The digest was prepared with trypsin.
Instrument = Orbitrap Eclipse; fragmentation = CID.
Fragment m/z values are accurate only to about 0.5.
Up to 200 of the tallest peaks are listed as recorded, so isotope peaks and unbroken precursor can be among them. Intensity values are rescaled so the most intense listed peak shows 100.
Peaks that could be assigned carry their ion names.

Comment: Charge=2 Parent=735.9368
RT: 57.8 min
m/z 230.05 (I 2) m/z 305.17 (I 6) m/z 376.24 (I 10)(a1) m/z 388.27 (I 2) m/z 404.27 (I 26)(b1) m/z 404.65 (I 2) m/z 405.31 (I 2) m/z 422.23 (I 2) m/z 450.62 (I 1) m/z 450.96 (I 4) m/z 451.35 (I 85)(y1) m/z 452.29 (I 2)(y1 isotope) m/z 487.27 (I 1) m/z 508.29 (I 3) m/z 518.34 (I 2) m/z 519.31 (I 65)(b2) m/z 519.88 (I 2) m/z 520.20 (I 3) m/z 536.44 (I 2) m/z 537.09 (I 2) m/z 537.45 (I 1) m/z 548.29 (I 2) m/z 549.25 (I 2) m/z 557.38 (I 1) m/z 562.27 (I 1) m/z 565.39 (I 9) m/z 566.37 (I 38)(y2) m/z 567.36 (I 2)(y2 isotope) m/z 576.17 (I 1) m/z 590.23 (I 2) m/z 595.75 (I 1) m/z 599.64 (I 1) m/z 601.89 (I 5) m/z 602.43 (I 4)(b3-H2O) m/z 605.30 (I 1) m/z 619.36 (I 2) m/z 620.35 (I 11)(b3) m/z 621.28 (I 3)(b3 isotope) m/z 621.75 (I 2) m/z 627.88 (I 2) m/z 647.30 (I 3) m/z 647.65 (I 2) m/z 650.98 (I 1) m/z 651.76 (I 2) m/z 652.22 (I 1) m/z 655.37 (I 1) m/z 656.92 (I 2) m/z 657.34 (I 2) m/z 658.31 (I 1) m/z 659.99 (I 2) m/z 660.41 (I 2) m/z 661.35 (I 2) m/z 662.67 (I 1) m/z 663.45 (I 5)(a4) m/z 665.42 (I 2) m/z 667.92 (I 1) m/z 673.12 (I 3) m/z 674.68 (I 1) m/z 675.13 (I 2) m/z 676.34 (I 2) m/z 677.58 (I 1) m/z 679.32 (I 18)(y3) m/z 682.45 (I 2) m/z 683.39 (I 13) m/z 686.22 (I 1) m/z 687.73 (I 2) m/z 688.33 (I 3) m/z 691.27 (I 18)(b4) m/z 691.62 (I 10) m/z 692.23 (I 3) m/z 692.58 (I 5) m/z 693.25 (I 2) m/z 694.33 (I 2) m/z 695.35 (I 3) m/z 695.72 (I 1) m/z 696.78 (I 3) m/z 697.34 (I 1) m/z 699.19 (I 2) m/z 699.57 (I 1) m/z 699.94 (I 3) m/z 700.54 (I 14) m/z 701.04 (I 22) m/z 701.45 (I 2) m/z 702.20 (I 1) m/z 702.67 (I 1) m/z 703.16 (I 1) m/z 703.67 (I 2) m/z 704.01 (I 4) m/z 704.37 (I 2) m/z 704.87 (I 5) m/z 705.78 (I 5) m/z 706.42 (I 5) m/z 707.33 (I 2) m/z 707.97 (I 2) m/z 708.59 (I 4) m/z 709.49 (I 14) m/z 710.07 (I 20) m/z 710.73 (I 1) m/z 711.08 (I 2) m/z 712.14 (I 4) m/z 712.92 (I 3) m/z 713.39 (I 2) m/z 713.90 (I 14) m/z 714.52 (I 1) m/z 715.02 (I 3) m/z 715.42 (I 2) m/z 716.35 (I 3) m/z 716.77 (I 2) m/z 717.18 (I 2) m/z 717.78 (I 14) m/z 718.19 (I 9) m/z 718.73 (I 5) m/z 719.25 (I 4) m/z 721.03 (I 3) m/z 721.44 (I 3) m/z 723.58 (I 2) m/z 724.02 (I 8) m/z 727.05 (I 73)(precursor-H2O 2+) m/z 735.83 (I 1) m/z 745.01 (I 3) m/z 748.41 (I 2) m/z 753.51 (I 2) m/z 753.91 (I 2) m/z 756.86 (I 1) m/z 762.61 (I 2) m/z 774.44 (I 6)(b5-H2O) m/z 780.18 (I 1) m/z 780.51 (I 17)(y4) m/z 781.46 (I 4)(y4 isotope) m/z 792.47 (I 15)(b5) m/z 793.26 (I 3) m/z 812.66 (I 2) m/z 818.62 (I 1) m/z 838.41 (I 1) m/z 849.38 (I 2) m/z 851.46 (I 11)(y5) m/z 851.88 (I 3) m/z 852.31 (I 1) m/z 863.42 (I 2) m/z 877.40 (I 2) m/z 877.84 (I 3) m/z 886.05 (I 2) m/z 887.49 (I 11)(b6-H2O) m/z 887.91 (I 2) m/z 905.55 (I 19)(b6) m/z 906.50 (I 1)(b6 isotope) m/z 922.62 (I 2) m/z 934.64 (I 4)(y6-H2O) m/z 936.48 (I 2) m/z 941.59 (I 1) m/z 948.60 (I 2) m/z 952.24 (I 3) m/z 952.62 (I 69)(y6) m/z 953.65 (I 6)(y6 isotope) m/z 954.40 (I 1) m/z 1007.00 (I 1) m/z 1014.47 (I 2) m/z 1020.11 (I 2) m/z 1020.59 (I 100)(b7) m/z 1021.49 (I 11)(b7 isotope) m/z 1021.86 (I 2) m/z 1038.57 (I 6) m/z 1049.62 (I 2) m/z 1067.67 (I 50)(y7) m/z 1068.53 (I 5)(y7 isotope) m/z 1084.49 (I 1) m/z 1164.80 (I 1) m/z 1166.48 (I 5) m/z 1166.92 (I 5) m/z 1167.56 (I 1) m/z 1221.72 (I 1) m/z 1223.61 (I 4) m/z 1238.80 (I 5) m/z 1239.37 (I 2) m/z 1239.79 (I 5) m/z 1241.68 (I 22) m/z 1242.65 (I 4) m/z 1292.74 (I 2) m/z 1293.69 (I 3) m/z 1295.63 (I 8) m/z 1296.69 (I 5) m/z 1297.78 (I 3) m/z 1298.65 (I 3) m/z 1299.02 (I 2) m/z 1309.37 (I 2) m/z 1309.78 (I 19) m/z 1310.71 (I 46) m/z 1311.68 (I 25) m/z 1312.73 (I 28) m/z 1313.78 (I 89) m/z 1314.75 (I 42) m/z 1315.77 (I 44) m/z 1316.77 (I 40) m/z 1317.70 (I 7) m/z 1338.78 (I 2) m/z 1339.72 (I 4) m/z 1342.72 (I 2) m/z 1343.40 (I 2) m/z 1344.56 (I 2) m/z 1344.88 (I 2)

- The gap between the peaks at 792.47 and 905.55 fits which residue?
  The gap is 113.08, which matches leucine or isoleucine (L/I), residue mass 113.08.

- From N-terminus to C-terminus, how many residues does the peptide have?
  The peptide has 8 residues.

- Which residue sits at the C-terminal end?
  Lysine (K)

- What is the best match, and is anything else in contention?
  [TMTpro]-VDTATIDK[TMTpro] - 0.99

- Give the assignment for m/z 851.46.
  For m/z 851.46, the assignment is y5: the last 5 residues (ATIDK), charge 1+.

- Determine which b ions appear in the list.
  b1, b2, b3, b4, b5, b6 and b7.

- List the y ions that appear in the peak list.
  y1, y2, y3, y4, y5, y6 and y7.

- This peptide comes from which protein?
  Elongation factor P (efp, A0A291Q3W2), residues 61 to 68.